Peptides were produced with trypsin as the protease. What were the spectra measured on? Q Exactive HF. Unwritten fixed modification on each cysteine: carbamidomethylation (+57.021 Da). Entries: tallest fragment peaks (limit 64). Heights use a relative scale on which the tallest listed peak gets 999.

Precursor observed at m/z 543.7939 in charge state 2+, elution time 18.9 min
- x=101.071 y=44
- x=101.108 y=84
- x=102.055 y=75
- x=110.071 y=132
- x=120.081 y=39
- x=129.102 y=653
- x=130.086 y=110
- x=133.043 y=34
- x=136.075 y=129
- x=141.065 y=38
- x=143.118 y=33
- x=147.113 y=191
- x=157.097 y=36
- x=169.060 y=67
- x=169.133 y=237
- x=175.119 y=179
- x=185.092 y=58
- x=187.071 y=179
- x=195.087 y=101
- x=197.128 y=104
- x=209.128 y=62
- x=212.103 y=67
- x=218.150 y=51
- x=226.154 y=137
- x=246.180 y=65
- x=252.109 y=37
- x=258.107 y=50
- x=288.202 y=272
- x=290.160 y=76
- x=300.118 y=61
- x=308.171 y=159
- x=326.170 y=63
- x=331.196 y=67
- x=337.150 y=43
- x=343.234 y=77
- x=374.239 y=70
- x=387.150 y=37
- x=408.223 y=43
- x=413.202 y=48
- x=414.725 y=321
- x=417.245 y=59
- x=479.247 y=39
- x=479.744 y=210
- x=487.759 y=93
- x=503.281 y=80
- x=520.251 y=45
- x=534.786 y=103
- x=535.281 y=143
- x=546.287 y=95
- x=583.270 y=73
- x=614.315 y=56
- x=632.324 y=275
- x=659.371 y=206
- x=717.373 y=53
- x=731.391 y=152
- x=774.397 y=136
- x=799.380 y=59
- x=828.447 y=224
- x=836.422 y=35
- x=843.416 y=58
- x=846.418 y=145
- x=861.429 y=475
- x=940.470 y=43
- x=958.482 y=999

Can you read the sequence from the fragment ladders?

For precursor m/z 543.7939 and charge 2+: neutral mass 1085.573 Da.

y series, C-terminal residue first, counted from water plus a proton (19.018):
y1 175.119: +156.101 = R
y2 288.202: +113.083 = L/I
y3 417.245: +129.043 = E
y4 546.287: +129.042 = E
y5 659.371: +113.084 = L/I
y6 774.397: +115.026 = D
y7 861.429: +87.032 = S
y8 958.482: +97.053 = P
From the final y ion to the full peptide (MH+): 128.10 = K

Here is the b series, read from the N-terminus and starting from a proton (1.007):
b2 226.154: +225.147 = a gap that fits K + P (order open)
b? 799.380: +573.226 = residues left unassigned
Delta mass, final b ion to full peptide (MH+ minus water): 269.19 = a gap that fits L/I + R (order open)

The peptide that matches is KPSDIEEIR, with a calculated mass of 1085.572 Da. Telling L from I takes more than these masses.

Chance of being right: 99%
Peak labels: 175.119 (y1); 288.202 (y2); 417.245 (y3); 546.287 (y4); 659.371 (y5); 774.397 (y6); 861.429 (y7); 958.482 (y8); 479.744 (y8^2); 226.154 (b2); 799.380 (b7); 843.416 (y7-18); 940.470 (y8-18); 209.128 (b2-17); 101.108 (a1); 534.786 (precursor-18^2); 535.281 (precursor-17^2); 157.097 (internal PS-28); 185.092 (internal PS); 300.118 (internal PSD); 413.202 (internal PSDI); 102.055 (E immonium)